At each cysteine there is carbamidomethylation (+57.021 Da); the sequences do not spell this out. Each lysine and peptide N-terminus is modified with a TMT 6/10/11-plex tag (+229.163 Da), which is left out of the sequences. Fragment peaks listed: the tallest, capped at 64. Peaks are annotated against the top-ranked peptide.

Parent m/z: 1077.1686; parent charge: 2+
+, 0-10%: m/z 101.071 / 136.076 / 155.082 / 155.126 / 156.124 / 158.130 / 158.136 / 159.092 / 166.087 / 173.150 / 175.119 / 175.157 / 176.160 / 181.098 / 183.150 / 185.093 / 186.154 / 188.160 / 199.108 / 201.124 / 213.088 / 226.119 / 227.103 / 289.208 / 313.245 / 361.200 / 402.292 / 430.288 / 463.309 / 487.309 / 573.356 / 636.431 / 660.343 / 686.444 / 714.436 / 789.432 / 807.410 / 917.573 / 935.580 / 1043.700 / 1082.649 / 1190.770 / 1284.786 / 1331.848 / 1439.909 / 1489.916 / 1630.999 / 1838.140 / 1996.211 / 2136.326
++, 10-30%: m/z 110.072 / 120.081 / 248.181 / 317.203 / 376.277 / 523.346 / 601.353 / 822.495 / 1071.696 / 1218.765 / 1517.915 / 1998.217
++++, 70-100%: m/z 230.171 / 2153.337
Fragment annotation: 376.277 [y1 +K], 523.346 [y2 +F], 636.431 [y3 +L], 822.495 [y5 +GE], 935.580 [y6 +I], 1082.649 [y7 +F], 1439.909 [y8 +K], 317.203 [b1 +S], 430.288 [b2 +I], 487.309 [b3 +G], 601.353 [b4 +N], 714.436 [b5 +I], 1071.696 [b6 +K], 1218.765 [b7 +F], 1331.848 [b8 +I], 1517.915 [b10 +GE], 1630.999 [b11 +L], 917.573 [y6-H2O], 289.208 [a1], 402.292 [a2], 573.356 [a4], 686.444 [a5], 1043.700 [a6], 1190.770 [a7], 1489.916 [a10], 2153.337 [precursor], 120.081 [imm. F], 230.171 [cleaved tag]
Shortlist:
#1 SIGNIKFIGELFK (50%)
#2 SLGNIKFIGELFK (50%)
The I/L forms fit the peaks equally well.
Precursor neutral mass: 2152.323 Da

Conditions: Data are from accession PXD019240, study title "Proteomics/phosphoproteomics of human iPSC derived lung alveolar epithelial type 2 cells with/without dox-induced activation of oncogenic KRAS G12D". The analysed material came from Homo sapiens. The sample: strain: iPSC line with NKX2-1 GFP and SFTPC tdTomato reporters; material: iPSC-derived alveolar epithelial type 2 cells; genotype: doxycycline-inducible KRAS G12D in AAVS1; extract: whole proteome; tmt mix: doxycycline vs vehicle. The digesting enzyme was trypsin. MS instrument: Q Exactive HF-X. Peaks come from MaxQuant's processed lists, in which most multiply charged fragments are given as 1+.